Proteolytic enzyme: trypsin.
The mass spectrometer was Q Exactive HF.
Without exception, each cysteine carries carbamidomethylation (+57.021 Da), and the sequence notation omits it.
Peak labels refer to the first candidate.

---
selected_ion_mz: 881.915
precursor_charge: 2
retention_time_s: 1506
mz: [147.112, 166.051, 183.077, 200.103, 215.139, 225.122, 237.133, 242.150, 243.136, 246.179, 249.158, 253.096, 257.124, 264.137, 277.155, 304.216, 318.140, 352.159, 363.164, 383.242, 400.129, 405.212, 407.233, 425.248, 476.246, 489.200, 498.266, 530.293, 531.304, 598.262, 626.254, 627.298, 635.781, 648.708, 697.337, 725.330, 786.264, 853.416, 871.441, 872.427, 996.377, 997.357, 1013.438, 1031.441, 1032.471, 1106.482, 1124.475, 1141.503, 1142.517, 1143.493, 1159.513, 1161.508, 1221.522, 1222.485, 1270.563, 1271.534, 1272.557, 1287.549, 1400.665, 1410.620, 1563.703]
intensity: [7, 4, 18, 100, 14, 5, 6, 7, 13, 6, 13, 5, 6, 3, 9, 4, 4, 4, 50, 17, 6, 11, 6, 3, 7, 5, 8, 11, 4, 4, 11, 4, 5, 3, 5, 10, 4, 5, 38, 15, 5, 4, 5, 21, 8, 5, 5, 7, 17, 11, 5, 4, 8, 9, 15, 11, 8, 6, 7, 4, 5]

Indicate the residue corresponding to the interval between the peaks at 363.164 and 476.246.
The peaks are 113.082 apart, matching leucine or isoleucine (L/I) with residue mass 113.084.

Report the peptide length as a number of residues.
Residues: 14.

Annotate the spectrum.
{"y1 +K": 147.112, "y2 +V": 246.179, "y3 +H": 383.242, "y4 +D": 498.266, "y5 +E": 627.298, "y7 +PF": 871.441, "y8 +C": 1031.441, "y9 +Q": 1159.513, "y10 +Q": 1287.549, "y11 +L": 1400.665, "y12 +Y": 1563.703, "b2 +AQ": 200.103, "b3 +Y": 363.164, "b4 +L": 476.246, "y7-H2O": 853.416, "y8-H2O": 1013.438, "y9-H2O": 1141.503, "y10-NH3": 1270.563, "y10-NH3++": 635.781, "b2-NH3": 183.077, "int(HV)": 237.133, "int(LQ)": 242.150, "int(YL-CO)": 249.158, "int(QQ)": 257.124, "int(YL)": 277.155, "int(DHV)": 352.159, "int(QYL)": 405.212, "int(PFEDH)": 626.254}

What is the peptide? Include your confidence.
AQYLQQCPFEDHVK
Confidence in the match: 0.99

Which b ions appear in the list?
b2, b3 and b4.

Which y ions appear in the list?
y1, y2, y3, y4, y5, y7, y8, y9, y10, y11 and y12.

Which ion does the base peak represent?
The ion at m/z 200.103 is b2, corresponding to the first 2 residues (AQ), charge 1+.